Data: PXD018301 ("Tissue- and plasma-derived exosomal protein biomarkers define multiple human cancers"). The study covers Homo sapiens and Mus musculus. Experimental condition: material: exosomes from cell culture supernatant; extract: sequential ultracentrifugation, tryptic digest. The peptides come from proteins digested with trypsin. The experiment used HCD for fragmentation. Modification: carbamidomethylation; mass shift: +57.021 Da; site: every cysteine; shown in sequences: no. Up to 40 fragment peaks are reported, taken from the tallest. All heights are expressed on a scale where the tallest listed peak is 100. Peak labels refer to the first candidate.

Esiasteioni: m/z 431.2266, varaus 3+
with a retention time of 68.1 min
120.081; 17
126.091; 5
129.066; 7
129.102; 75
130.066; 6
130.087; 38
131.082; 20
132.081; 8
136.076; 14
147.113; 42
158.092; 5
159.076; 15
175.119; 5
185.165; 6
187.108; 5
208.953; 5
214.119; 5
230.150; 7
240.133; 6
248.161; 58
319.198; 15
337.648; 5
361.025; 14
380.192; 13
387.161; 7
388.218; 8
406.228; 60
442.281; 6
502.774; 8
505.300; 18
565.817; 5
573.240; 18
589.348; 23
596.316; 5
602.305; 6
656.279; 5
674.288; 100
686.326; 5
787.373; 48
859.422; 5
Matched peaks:
147.113  y1
248.161  y2
319.198  y3
406.228  y4
505.300  y5
502.774  y9^2
674.288  b5
337.648  b5^2
787.373  b6
129.102  y1-H2O
130.087  y1-NH3
230.150  y2-H2O
388.218  y4-H2O
656.279  b5-H2O
131.082  SA-CO internal
159.076  SA internal
187.108  VS internal
387.161  RN(+0.98)D internal
573.240  WRN(+0.98)D internal
Sequence: TWRN(+0.98)DLVSATK (very high)
Precursor mass error: +0.9 ppm; Matched intensity: 76%; Organism: Mus musculus; Observed mass: 1290.658 Da; Order not fixed by the main ion series: T1-W2, R3-D5